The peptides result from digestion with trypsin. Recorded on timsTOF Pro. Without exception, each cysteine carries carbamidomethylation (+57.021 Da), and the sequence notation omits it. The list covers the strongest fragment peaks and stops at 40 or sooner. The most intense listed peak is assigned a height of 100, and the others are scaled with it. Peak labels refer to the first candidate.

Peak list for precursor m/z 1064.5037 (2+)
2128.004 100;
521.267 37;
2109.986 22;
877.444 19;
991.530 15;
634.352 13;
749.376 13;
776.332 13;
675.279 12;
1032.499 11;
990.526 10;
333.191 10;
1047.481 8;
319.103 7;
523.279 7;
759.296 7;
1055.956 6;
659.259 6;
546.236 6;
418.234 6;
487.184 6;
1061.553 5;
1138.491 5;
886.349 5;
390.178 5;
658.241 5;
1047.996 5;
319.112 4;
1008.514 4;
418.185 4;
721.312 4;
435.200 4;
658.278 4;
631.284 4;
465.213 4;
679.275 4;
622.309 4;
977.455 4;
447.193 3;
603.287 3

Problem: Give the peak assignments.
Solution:
- 333.191: y3
- 521.267: y5
- 634.352: y6
- 749.376: y7
- 877.444: y8
- 990.526: y9
- 1061.553: y10
- 319.103: b3
- 546.236: b5
- 675.279: b6
- 776.332: b7
- 1138.491: b10
- 658.241: b6-NH3
- 759.296: b7-NH3
- 2128.004: precursor

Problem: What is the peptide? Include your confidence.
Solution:
1) NGM[Oxidation]VQETQYALQDISTTGR [0.99]